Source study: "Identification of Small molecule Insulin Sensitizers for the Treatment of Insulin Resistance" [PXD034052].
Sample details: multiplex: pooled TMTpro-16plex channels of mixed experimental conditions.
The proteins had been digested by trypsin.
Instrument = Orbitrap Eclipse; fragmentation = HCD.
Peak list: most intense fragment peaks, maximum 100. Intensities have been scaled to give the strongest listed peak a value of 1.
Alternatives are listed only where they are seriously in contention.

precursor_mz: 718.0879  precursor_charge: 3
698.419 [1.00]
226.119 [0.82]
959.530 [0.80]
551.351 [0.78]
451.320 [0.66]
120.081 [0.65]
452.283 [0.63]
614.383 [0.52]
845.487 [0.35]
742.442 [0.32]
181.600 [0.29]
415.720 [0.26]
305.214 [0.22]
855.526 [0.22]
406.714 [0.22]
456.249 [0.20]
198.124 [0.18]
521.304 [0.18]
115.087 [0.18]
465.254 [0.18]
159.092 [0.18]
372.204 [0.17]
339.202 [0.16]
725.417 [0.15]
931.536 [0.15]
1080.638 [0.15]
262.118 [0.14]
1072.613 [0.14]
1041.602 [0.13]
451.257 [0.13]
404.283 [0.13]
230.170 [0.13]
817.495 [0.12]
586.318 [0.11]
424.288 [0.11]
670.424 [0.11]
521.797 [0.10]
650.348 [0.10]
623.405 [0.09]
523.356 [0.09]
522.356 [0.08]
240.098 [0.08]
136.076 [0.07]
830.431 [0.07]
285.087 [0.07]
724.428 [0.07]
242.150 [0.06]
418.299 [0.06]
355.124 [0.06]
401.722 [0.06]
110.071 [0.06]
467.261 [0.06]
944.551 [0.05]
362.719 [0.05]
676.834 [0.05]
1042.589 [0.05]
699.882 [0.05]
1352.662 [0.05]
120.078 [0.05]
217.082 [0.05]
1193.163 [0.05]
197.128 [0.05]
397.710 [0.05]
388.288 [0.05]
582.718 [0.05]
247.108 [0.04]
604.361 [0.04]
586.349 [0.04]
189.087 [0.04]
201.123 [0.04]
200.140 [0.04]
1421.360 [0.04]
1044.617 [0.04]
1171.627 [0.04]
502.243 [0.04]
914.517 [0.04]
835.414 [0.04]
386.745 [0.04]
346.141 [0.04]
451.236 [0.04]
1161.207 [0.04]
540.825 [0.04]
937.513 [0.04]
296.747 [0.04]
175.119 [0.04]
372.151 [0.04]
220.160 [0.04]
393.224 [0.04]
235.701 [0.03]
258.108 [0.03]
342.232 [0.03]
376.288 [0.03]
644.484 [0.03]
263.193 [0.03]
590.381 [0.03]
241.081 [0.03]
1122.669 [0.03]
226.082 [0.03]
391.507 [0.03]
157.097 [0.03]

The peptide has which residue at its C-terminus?
Lysine (K).

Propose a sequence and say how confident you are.
[TMTpro]-FVFFNIPQIQYK[TMTpro] (99%)

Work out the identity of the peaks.
ion	m/z
imm. F	120.081
imm. Y	136.076
int(PQ-CO)	198.124
int(PQ)	226.119
int(QI)	242.150
int(FN)	262.118
whole tag	305.214
int(IPQ)	339.202
a(1)	424.288
y(1)	451.320
b(1)	452.283
int(PQIQ)	467.261
a(2)	523.356
y(6)++	540.825
b(2)	551.351
y(2)	614.383
a(3)	670.424
b(3)	698.419
y(3)-H2O	724.428
y(3)-NH3	725.417
y(3)	742.442
a(4)	817.495
b(4)	845.487
y(4)	855.526
a(5)	931.536
b(5)	959.530
a(6)	1044.617
b(6)	1072.613
y(6)	1080.638

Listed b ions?
b1, b2, b3, b4, b5 and b6.

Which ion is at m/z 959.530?
The m/z 959.530 peak is b(5), meaning the first 5 residues (FVFFN), charge 1+.

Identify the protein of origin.
Small ribosomal subunit protein mS25 (Mrps25, Q9D125), residues 47 to 58.